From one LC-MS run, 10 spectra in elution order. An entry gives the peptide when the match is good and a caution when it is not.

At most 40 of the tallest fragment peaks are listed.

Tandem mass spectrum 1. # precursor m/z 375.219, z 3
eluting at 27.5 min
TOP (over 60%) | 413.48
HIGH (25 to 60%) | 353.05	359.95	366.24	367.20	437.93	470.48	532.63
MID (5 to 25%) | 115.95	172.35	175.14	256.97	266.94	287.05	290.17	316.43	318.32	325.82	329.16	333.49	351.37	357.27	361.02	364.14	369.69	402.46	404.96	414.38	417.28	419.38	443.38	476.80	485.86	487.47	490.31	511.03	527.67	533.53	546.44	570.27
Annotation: none made
Proposed peptide: not identified

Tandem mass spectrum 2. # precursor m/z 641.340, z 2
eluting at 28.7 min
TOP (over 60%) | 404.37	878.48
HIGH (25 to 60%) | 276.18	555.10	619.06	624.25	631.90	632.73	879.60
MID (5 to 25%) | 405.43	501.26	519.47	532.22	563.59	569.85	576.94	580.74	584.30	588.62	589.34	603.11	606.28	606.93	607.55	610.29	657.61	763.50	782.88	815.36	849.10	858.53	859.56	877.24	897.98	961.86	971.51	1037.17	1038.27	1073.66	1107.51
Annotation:
| m/z | ion |
|---|---|
| 404.37 | y3 |
| 519.47 | y4 |
| 563.59 | y9^2 |
| 607.55 | b6 |
| 763.50 | b7 |
| 878.48 | b8 |
| 1107.51 | b10 |
| 501.26 | y4-H2O |
| 858.53 | y7-NH3 |
| 971.51 | y8-NH3 |
| 276.18 | b3-H2O |
| 589.34 | b6-H2O |
| 631.90 | precursor-H2O^2 |
| 405.43 | y3 M+1 |
| 859.56 | y7-NH3 M+1 |
| 879.60 | b8 M+1 |
Proposed peptide: GVHIAERDTQR 80%

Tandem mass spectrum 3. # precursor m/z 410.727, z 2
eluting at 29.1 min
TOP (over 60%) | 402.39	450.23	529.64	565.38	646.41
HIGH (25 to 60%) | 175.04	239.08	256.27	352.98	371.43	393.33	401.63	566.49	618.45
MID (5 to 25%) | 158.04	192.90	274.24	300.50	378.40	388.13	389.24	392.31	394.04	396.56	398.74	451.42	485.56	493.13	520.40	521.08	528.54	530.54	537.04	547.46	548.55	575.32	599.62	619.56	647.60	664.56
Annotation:
| m/z | ion |
|---|---|
| 393.33 | y3 |
| 450.23 | y4 |
| 565.38 | y5 |
| 256.27 | b2 |
| 371.43 | b3 |
| 575.32 | b5 |
| 646.41 | b6 |
| 618.45 | a6 |
| 401.63 | precursor-H2O^2 |
| 451.42 | y4 M+1 |
| 566.49 | y5 M+1 |
| 647.60 | b6 M+1 |
Proposed peptide: VRDGFAR 85%

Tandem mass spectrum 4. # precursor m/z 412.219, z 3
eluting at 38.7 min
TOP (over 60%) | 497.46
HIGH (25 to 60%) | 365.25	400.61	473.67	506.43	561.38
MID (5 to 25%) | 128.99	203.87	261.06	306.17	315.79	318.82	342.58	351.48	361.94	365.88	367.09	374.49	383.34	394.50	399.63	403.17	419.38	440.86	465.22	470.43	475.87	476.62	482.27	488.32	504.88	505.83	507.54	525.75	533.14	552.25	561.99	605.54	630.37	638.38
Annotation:
| m/z | ion |
|---|---|
| 203.87 | y3^2 |
| 318.82 | y5^2 |
| 383.34 | y6^2 |
| 440.86 | y7^2 |
| 497.46 | y8^2 |
| 561.38 | y9^2 |
| 470.43 | b4 |
| 488.32 | y8-H2O^2 |
Proposed peptide: LKLDEDDMKK 85%; alternatively LHHGGQVSLMR 5%

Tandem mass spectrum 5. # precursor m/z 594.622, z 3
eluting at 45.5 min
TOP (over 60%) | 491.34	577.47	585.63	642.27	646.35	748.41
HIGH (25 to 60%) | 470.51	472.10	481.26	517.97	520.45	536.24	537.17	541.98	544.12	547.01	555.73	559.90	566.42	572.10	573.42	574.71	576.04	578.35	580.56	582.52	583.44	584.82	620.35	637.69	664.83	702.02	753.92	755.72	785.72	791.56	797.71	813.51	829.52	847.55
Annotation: none made
Proposed peptide: no confident match

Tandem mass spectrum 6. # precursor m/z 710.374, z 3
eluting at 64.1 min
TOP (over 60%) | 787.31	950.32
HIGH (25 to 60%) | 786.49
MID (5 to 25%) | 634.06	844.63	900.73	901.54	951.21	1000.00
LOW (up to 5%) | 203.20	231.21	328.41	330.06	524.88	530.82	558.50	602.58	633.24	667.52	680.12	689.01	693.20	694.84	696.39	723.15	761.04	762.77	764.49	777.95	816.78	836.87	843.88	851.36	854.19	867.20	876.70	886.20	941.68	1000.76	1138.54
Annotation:
| m/z | ion |
|---|---|
| 876.70 | y7 |
| 530.82 | y9^2 |
| 786.49 | y13^2 |
| 524.88 | y13^3 |
| 900.73 | y15^2 |
| 950.32 | y16^2 |
| 634.06 | y16^3 |
| 1000.00 | y17^2 |
| 231.21 | b2 |
| 330.06 | b3 |
| 558.50 | b5 |
| 203.20 | a2 |
Proposed peptide: MVVIDPREEPSDMEILKK 90%

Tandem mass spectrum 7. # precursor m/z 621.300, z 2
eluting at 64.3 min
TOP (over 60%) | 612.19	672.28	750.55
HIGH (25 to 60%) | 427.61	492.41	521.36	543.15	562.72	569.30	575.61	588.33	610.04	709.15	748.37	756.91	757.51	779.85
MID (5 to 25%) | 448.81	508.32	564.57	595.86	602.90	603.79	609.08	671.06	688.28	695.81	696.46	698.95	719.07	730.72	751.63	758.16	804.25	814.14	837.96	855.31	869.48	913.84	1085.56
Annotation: none made
Proposed peptide: no reliable match

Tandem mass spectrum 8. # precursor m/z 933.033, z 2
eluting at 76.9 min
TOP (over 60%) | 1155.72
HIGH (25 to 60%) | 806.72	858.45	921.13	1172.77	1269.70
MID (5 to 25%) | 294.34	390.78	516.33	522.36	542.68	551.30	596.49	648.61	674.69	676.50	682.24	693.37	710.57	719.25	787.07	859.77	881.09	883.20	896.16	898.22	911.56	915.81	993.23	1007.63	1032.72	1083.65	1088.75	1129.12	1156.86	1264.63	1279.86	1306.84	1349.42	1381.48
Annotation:
| m/z | ion |
|---|---|
| 516.33 | y5 |
| 858.45 | y9 |
| 1155.72 | y12 |
| 1269.70 | y13 |
| 596.49 | b6 |
| 710.57 | b7 |
| 1007.63 | b10 |
| 693.37 | b7-NH3 |
| 1156.86 | y12 M+1 |
Proposed peptide: IAIGQLNPTVGDVAANLAK 60%

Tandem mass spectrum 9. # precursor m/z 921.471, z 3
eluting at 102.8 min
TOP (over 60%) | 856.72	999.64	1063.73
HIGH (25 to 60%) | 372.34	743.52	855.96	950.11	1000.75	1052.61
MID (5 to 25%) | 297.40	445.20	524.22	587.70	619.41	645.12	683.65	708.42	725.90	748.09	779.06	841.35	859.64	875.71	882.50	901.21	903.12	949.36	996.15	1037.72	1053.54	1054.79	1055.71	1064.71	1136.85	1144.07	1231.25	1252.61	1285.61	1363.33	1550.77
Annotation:
| m/z | ion |
|---|---|
| 743.52 | y6 |
| 372.34 | y6^2 |
| 645.12 | y11^2 |
| 1550.77 | y13 |
| 855.96 | y14^2 |
| 949.36 | y16^2 |
| 999.64 | y17^2 |
| 1063.73 | y18^2 |
| 524.22 | b5 |
| 1052.61 | b10 |
| 841.35 | y7-NH3 |
| 1054.79 | y18-H2O^2 |
| 619.41 | b6-H2O |
| 1285.61 | b23-H2O^2 |
| 1053.54 | b10 M+1 |
Proposed peptide: [Gln->pyro-Glu]-QALDLLKTADC[Carbamidomethyl]VYVTMVDPVSRER 90%

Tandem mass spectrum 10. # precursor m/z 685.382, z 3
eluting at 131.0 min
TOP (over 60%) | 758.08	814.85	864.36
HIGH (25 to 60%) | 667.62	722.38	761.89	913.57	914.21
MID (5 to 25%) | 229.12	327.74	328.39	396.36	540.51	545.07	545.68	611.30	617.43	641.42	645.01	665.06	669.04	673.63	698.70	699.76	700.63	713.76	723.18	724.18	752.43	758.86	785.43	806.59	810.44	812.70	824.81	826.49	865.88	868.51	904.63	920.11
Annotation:
| m/z | ion |
|---|---|
| 665.06 | y12^2 |
| 722.38 | y13^2 |
| 758.08 | y14^2 |
| 864.36 | y16^2 |
| 913.57 | y17^2 |
| 229.12 | b2 |
| 328.39 | b3 |
| 540.51 | b5 |
| 713.76 | y13-H2O^2 |
| 904.63 | y17-H2O^2 |
| 814.85 | y15^2 or y7 |
Proposed peptide: VEVVLADENAEAVIDAIRK 85%

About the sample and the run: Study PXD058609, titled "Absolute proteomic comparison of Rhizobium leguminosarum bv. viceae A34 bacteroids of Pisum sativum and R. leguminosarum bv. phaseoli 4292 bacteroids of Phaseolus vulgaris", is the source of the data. Bacteroid proteomes of near isogenic Rhizobium leguminosarum strains were compared between pea nodules (bv. viciae A34) and common bean nodules (bv. phaseoli 4292). Absolute protein abundance was measured with a Hi3 spike-in standard, using three biological replicates each run three times. Sample conditions: material: root nodule bacteroids. Peptides were produced with trypsin as the protease. Fragmentation by CID; spectra measured on LTQ Orbitrap. MS2 resolution: low (0.5 m/z tolerance).